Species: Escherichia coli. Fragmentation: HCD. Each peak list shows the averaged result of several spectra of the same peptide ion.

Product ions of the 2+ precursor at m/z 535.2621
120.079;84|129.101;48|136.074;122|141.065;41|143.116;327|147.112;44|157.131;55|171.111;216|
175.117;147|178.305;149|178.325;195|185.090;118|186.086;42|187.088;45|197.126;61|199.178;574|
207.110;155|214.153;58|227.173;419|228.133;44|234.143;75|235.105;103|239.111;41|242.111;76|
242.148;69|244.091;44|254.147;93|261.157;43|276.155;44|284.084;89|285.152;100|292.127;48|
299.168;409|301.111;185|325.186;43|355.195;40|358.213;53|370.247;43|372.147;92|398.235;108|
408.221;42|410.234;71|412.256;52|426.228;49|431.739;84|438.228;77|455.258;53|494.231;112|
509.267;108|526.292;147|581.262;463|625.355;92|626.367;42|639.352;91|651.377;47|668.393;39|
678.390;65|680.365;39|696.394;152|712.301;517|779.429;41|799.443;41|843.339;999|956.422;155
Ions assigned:
imm(F)	120.079
y1	175.117
a2	199.178
b2	227.173
internal SGF	292.127
b3	358.213
y4	494.231
y5	581.262
y6	712.301
y7	843.339
y8	956.422
Sequence: LLMMSGFDR - 0.99
Chemical formula: C46H76N12O13S2
Monoisotopic mass: 1068.5096 Da
Species: Escherichia coli
Order not fixed by the main ion series: G6-D8